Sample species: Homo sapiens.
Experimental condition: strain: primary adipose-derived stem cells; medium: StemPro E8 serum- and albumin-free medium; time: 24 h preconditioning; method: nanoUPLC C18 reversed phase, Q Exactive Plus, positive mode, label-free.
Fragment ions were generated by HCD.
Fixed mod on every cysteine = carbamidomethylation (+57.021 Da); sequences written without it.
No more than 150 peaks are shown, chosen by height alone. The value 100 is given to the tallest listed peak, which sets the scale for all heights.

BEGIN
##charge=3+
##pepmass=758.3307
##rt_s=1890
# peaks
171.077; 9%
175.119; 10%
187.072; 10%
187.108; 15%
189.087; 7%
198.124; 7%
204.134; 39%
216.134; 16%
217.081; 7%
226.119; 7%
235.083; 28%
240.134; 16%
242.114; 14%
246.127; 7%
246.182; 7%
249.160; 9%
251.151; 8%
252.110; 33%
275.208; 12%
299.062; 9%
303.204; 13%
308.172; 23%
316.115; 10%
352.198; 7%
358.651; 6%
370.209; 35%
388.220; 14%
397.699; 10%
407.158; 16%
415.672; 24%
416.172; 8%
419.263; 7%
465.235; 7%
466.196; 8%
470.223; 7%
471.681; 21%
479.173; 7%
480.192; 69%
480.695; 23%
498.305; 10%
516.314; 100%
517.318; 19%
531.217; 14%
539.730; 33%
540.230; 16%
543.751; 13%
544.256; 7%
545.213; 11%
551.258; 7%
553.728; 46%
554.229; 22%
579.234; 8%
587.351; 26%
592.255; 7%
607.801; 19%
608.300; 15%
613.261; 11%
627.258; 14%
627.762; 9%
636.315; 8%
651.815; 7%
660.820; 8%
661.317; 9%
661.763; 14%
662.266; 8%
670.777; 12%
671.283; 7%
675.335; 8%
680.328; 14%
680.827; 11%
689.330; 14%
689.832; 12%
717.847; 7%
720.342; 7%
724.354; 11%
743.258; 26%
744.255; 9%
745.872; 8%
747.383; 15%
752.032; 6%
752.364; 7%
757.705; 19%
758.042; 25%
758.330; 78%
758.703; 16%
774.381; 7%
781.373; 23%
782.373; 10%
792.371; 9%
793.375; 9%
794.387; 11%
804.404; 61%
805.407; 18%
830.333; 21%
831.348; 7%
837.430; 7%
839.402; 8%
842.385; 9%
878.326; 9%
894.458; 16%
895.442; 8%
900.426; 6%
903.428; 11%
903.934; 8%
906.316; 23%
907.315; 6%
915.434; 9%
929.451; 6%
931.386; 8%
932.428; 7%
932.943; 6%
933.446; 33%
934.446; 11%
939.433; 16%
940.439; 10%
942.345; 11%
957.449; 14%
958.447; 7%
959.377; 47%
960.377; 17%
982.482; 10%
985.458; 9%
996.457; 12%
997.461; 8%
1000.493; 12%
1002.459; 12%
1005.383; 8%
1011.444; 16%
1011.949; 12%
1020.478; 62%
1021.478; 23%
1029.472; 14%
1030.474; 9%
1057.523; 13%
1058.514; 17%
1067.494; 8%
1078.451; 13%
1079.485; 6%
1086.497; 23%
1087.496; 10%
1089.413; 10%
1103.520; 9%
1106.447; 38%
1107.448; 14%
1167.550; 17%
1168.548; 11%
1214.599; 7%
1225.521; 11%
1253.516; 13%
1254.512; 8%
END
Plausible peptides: {"NHCRFDEFFSEGCAPGSKK": 0.99}
Modified residues: only the fixed ones
Chemical formula: C97H141N29O31S2
Precursor error: -3.8 ppm
Bond coverage: 12 of 18
From protein: Serotransferrin (TF, P02787)
Location: 491-509
Measured neutral mass: 2271.970 Da
What each peak is: y5 516.314 | p³⁺ 758.330 | b7²⁺ 480.192 | y10 1020.478 | y8 804.404 | b7 959.377 | b8²⁺ 553.728 | b8 1106.447 | int PGSK 370.209 | b2 252.110 | y9 933.446 | b2-NH3 235.083 | y6 587.351 | b6²⁺ 415.672 | y10 M+1 1021.478 | b7²⁺ M+1 480.695 | b8²⁺ M+1 554.229 | b7-NH3²⁺ 471.681 | b6 830.333 | y5 M+1 517.318 | y8 M+1 805.407 | b7 M+1 960.377 | y11 1167.550 | y17²⁺ 1011.444 | b6-NH3²⁺ 407.158 | int SK 216.134 | y7 747.383 | b8 M+1 1107.448 | b9²⁺ 627.258 | int PGS 242.114 | a8 1078.451 | b9 1253.516 | y10-H2O 1002.459 | y17²⁺ M+1 1011.949 | y2 275.208 | b10²⁺ 670.777 | a9 1225.521 | y11 M+1 1168.548 | b8-NH3²⁺ 545.213 | b7-NH3 942.345 | y9 M+1 934.446 | y5-H2O 498.305 | b8-NH3 1089.413 | int EG 187.072 | y9-H2O 915.434 | b9²⁺ M+1 627.762 | b6²⁺ M+1 416.172 | a7 931.386 | b9 M+1 1254.512 | int CRFD 579.234 | int APG 226.119 | int SE-CO 189.087 | int SE 217.081 | y4 419.263 | int SK-H2O 198.124 | b10²⁺ M+1 671.283